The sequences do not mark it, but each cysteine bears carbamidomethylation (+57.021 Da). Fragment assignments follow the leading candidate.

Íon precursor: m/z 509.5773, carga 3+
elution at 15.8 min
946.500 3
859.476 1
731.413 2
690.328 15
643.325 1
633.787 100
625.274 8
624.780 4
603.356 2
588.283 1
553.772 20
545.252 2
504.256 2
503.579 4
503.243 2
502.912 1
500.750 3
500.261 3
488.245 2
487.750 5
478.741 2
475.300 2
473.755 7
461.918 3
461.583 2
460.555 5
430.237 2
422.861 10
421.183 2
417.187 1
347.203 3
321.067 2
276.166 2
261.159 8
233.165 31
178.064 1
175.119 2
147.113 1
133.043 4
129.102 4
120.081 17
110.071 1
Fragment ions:
ion	m/z
y1 +R	175.119
y2 +T	276.166
y3 +A	347.203
y4 +K	475.300
y5 +Q	603.356
y6 +Q	731.413
y7 +Q	859.476
y7²⁺	430.237
y8 +S	946.500
y8²⁺	473.755
y9²⁺ +C	553.772
y10²⁺ +C	633.787
y10³⁺	422.861
y11²⁺ +L	690.328
y11³⁺	460.555
b2 +FL	261.159
y9-NH3²⁺	545.252
y10-H2O²⁺	624.780
y10-NH3²⁺	625.274
a2	233.165
CC internal	321.067
F immonium	120.081
C(cam) immonium	133.043
Peptide candidates:
1. FLCCSQQQKATR | secure
Modifications: only the fixed ones; Monoisotopic mass: 1525.7130 Da; Neutral mass: 1525.710 Da; Order taken from the database: none

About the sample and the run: Sample details: run type: standard. Fragmentation type: HCD. Material: synthetic peptides.